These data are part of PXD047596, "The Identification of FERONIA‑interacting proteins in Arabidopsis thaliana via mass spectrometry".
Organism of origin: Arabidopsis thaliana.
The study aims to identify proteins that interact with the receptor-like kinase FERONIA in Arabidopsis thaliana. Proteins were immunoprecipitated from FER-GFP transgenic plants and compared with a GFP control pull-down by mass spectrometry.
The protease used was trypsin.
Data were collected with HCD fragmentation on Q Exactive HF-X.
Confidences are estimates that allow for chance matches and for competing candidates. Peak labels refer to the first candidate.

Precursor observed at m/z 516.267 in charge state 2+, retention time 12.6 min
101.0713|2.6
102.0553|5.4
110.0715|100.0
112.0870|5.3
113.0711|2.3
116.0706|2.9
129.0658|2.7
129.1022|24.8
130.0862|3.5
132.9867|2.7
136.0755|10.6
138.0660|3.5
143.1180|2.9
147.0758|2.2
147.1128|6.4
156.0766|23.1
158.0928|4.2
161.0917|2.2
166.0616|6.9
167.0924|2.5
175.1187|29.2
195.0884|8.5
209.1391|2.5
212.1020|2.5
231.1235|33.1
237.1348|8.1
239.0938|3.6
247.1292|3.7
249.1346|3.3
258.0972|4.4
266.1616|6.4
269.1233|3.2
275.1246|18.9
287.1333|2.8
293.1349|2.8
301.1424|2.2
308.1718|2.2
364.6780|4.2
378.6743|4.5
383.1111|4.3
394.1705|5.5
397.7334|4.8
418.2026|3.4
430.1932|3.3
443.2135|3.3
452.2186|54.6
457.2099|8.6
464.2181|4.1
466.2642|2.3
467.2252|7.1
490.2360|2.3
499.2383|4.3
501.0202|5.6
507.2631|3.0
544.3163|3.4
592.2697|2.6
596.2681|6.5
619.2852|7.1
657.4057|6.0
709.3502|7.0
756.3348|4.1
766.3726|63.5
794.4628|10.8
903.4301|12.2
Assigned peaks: {"175.1187": "y1 +R", "467.2252": "y3 +YE", "596.2681": "y4 +E", "709.3502": "y5 +I", "766.3726": "y6 +G", "903.4301": "y7 +H", "452.2186": "y7²⁺", "266.1616": "b2 +KH", "158.0928": "y1-NH3", "287.1333": "y2-NH3", "443.2135": "y7-H2O²⁺", "249.1346": "b2-NH3", "507.2631": "prec-H2O²⁺", "167.0924": "HG-CO internal", "195.0884": "HG internal", "308.1718": "HGI internal", "102.0553": "immonium E", "110.0715": "immonium H", "112.0870": "immonium R-NH3", "136.0755": "immonium Y"}
Matches:
1. KHGIEYER, 99%
Elemental formula: C45H70N14O14
Monoisotopic mass: 1030.5196 Da
Intensity explained: 56%
Bond coverage: 6 of 7
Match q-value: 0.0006
Measured neutral mass: 1030.519 Da